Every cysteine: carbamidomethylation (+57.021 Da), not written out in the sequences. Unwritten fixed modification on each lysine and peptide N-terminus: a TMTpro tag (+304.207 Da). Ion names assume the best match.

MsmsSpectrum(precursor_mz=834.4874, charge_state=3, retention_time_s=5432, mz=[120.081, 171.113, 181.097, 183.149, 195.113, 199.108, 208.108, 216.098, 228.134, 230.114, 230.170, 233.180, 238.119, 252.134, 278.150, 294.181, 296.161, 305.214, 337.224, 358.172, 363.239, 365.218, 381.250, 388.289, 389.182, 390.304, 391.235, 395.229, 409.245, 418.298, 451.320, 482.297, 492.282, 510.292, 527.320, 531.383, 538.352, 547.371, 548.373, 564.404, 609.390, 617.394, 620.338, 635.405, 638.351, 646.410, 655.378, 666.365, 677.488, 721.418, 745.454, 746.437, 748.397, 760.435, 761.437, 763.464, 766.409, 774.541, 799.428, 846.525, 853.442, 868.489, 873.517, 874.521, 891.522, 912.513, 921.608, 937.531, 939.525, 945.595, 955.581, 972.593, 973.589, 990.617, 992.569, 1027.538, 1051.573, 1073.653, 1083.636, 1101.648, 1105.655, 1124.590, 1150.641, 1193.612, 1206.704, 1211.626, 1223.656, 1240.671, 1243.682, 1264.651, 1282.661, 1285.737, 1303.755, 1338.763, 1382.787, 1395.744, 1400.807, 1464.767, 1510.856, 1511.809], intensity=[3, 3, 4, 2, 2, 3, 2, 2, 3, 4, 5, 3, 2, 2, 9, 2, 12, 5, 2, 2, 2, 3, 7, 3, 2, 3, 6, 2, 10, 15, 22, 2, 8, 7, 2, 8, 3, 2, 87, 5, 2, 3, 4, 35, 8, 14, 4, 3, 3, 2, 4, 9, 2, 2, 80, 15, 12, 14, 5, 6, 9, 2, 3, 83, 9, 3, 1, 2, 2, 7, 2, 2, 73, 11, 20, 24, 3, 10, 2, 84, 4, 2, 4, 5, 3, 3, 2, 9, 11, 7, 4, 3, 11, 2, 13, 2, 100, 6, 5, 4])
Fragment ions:
171.11  internal PT-CO
181.10  internal PT-H2O
195.11  internal PP
199.11  internal PT
216.10  internal QS
228.13  internal VQ
230.11  internal TQ
278.15  internal PPT-H2O
296.16  internal PPT
305.21  intact tag
358.17  internal TQQ
390.30  a1
409.25  internal PPTI
418.30  b1
451.32  y1
510.29  internal PPTIT
531.38  b2
548.37  y2
617.39  y3-H2O
635.41  y3
638.35  internal PPTITQ
646.41  b3
745.45  y4-H2O
746.44  y4-NH3
761.44  b4
763.46  y4
846.53  a5
873.52  y5-H2O
874.52  b5
891.52  y5
945.60  a6
955.58  b6-H2O
973.59  b6
992.57  y6
1073.65  a7
1083.64  b7-H2O
1101.65  b7
1105.66  y7
1206.70  y8
1285.74  y9-H2O
1303.76  y9
1382.79  y10-H2O
1400.81  y10
1510.86  y11-H2O
Best hit: LLDDLVQPPTITQQSPK - 99%
Mods: only the fixed ones
Calculated mass: 2500.4398 Da
Error: +0.2 ppm
Intensity explained: 77%
Neutral mass: 2500.440 Da
Residues whose order the peaks leave open: none

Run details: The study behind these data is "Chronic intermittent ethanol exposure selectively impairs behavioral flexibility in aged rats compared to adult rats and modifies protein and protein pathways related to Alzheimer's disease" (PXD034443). The sample derives from Rattus norvegicus. Recorded for this sample: material: hippocampus; time: aged (70 weeks old at start); tmt mix: ethanol gavage and water gavage rats; fraction: 8. Proteins were subjected to digestion with trypsin. The mass spectrometer was Q Exactive HF.